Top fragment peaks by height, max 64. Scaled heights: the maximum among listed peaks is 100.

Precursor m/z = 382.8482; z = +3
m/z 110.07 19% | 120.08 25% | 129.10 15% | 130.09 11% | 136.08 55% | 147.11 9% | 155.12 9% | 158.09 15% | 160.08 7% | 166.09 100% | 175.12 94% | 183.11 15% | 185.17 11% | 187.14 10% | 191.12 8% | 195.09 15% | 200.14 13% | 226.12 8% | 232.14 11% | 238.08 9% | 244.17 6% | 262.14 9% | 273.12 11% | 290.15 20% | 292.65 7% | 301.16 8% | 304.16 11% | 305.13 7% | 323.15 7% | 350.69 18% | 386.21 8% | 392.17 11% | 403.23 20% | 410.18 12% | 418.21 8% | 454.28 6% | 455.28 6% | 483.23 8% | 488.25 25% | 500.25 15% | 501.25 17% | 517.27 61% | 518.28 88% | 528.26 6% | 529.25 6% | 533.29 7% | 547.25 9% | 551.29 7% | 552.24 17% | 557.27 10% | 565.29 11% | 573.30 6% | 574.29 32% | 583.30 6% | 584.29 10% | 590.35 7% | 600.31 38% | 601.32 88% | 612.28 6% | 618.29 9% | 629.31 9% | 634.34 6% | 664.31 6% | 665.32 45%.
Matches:
* HGQSYGNVER (confidence 0.99)
Modified residues: none | Precursor error: +1.2 ppm | Bond coverage: 8 of 9 | From protein: Probable phosphoglycerate mutase (Phosphoglyceromutase) (Phosphoglycerate phosphomutase) (Rv3837c, P96241) | Precursor neutral mass: 1145.523 Da | Order not fixed by the main ion series: H1-G2
Marked peaks:
m/z 110.07 19% <immonium H> | 120.08 25% <unknown> | 129.10 15% <unknown> | 130.09 11% <unknown> | 136.08 55% <immonium Y> | 147.11 9% <unknown> | 155.12 9% <unknown> | 158.09 15% <y1-NH3> | 160.08 7% <unknown> | 166.09 100% <unknown> | 175.12 94% <y1> | 183.11 15% <unknown> | 185.17 11% <unknown> | 187.14 10% <unknown> | 191.12 8% <unknown> | 195.09 15% <b2> | 200.14 13% <unknown> | 226.12 8% <unknown> | 232.14 11% <unknown> | 238.08 9% <unknown> | 244.17 6% <unknown> | 262.14 9% <unknown> | 273.12 11% <int(GQS)> | 290.15 20% <unknown> | 292.65 7% <unknown> | 301.16 8% <unknown> | 304.16 11% <y2> | 305.13 7% <b3-H2O> | 323.15 7% <b3> | 350.69 18% <unknown> | 386.21 8% <unknown> | 392.17 11% <b4-H2O> | 403.23 20% <y3> | 410.18 12% <b4> | 418.21 8% <unknown> | 454.28 6% <unknown> | 455.28 6% <unknown> | 483.23 8% <unknown> | 488.25 25% <unknown> | 500.25 15% <y4-NH3> | 501.25 17% <unknown> | 517.27 61% <y4> | 518.28 88% <unknown> | 528.26 6% <unknown> | 529.25 6% <unknown> | 533.29 7% <unknown> | 547.25 9% <unknown> | 551.29 7% <unknown> | 552.24 17% <unknown> | 557.27 10% <y5-NH3> | 565.29 11% <unknown> | 573.30 6% <unknown> | 574.29 32% <y5> | 583.30 6% <unknown> | 584.29 10% <unknown> | 590.35 7% <unknown> | 600.31 38% <unknown> | 601.32 88% <unknown> | 612.28 6% <unknown> | 618.29 9% <unknown> | 629.31 9% <unknown> | 634.34 6% <unknown> | 664.31 6% <unknown> | 665.32 45% <unknown>.

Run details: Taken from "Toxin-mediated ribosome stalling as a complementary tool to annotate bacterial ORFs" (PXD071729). Organism: Mycobacterium tuberculosis H37Rv. Proteins were proteolysed with trypsin. Data acquired on Orbitrap Eclipse.